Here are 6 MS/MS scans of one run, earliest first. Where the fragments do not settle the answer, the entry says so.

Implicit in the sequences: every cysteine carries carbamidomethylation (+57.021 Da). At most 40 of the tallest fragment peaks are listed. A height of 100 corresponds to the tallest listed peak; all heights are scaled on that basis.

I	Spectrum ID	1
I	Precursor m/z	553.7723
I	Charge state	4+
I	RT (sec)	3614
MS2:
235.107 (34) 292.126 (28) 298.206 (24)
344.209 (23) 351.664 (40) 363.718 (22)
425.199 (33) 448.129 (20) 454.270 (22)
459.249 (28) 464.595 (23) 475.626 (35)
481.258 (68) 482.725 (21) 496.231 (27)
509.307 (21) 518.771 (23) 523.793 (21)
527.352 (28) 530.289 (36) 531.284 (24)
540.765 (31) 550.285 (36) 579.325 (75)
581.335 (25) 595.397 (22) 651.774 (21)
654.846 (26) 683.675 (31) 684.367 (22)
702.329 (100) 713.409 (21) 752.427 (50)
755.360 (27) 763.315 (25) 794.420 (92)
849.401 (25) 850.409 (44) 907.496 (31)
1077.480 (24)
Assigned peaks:
b2: 235.107
y6(2+): 351.664
y7(2+): 425.199
y3: 459.249
y4: 530.289
y18(3+): 683.675
y6: 702.329
y7: 849.401
y9: 1077.480
Top candidate: YATIKIGQMENNFGDAHFR, fairly confident
Modifications: none
Theoretical neutral mass: 2211.0531 Da
Protein's organism: Flavobacterium johnsoniae
Residues whose order the peaks leave open: T3-E10, G14-D15, H17-R19

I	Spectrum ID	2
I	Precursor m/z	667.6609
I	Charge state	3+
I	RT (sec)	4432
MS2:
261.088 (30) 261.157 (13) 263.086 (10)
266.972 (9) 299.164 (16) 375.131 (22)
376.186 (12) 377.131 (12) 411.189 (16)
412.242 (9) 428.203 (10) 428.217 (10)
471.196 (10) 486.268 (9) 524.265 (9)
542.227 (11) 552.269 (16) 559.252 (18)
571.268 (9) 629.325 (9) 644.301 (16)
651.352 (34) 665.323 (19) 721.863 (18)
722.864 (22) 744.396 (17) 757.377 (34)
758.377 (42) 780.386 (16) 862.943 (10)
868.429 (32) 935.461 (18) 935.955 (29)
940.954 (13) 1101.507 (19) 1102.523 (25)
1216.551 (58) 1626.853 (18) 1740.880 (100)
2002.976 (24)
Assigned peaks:
b2: 261.088
y2: 261.157
b3: 375.131
y3: 376.186
internal ENLA: 428.217
b4-NH3: 471.196
y4-H2O: 486.268
b5-NH3: 542.227
b5: 559.252
y5: 651.352
y11(2+): 665.323
y12(2+): 721.863
y13(2+): 757.377
y6: 780.386
y16(2+): 935.461
y16(2+) iso1: 935.955
y9: 1101.507
y10: 1216.551
y14: 1626.853
y15: 1740.880
Top candidate: MENLALIDSFSEFKDNK, confident
Modifications: none
Theoretical neutral mass: 1999.9561 Da
Protein's organism: Flavobacterium johnsoniae
Residues whose order the peaks leave open: S9-S11, F13-K14, N16-K17

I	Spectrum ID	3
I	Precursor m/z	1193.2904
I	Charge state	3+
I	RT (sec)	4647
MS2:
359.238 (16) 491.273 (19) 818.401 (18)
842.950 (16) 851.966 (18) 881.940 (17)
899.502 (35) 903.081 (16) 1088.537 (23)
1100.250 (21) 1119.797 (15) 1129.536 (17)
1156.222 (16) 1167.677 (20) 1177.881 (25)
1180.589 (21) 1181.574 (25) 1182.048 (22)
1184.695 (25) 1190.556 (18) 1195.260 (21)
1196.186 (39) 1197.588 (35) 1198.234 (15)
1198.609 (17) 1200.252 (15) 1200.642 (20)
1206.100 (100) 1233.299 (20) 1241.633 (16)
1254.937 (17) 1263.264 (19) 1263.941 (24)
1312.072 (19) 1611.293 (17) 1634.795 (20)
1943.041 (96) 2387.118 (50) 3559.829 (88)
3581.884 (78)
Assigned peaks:
y3: 359.238
b16-NH3(2+): 842.950
y17(2+): 881.940
b17-NH3(2+): 899.502
b10: 1167.677
y16: 1634.795
b18: 1943.041
Top candidate: KLEQQLNVITGFAGTTLQPNSGAQGEYAGLMAIR selected as M+1, tentative

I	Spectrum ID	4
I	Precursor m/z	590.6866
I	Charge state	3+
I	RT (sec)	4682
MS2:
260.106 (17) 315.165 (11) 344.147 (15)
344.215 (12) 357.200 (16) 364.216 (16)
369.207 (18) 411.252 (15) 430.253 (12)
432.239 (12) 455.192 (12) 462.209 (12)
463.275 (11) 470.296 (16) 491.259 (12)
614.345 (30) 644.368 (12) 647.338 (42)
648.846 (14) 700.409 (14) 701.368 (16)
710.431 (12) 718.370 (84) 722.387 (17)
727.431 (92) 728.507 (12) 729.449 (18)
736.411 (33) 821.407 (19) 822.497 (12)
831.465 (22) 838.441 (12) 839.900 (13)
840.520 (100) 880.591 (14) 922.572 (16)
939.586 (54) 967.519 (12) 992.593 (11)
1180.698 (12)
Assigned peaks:
y7-H2O(2+): 315.165
b7(2+): 364.216
b4-NH3: 411.252
y4: 432.239
b9(2+): 470.296
b6: 614.345
y7: 647.338
y8: 718.370
b7: 727.431
b8-H2O: 822.497
y9: 831.465
b8: 840.520
b9-NH3: 922.572
b9: 939.586
Top candidate: KVSLADLIVLAGSAGVEK, fairly confident
Modifications: none
Theoretical neutral mass: 1769.0299 Da
Protein's organism: Flavobacterium johnsoniae
Residues whose order the peaks leave open: K1-D6, G12-A14, G15-K18

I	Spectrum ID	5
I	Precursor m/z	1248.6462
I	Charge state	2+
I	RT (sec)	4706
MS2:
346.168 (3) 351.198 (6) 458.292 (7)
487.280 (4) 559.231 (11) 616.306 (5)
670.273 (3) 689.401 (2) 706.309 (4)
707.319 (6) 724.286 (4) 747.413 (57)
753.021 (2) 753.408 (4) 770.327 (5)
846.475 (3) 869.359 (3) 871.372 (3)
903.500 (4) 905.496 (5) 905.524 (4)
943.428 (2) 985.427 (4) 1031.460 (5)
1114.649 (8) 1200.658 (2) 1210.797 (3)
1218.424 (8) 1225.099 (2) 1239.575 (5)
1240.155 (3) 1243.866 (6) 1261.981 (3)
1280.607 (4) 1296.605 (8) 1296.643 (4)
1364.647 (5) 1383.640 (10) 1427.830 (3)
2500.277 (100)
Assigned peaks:
b5: 559.231
b6: 706.309
y6: 747.413
y7: 846.475
b7: 869.359
y8: 903.500
y11: 1200.658
b11: 1296.605
b12: 1383.640
Top candidate: AKEDDFYLSNISPLGVPFNTLR, fairly confident
Modifications: none
Theoretical neutral mass: 2495.2696 Da
Protein's organism: Flavobacterium johnsoniae
Residues whose order the peaks leave open: A1-D5, L8-I11, P13-L14, P17-R22

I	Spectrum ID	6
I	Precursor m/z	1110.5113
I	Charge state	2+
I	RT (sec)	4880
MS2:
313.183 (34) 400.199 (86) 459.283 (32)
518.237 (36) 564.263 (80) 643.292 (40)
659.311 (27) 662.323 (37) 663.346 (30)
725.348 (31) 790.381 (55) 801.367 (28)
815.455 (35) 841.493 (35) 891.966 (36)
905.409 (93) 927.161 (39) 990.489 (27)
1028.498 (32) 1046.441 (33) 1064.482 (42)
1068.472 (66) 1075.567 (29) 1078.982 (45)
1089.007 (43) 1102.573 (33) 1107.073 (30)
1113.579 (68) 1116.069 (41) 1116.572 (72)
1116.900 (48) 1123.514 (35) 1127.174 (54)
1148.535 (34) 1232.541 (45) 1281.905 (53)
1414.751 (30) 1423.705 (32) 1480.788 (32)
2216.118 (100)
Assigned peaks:
b3: 400.199
y6: 790.381
y7: 905.409
y8: 1068.472
Top candidate: VNWYVNNVYYDFFDAYK, fairly confident
Modifications: none
Theoretical neutral mass: 2219.0000 Da
Protein's organism: Flavobacterium johnsoniae
Residues whose order the peaks leave open: V1-W3, Y4-Y9, F12-K17

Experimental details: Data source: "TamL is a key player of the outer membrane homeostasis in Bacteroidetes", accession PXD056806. Sample from Flavobacterium johnsoniae. Recorded for this sample: medium: CYE medium. The digest was prepared with trypsin. The experiment used timsTOF Pro as its mass spectrometer.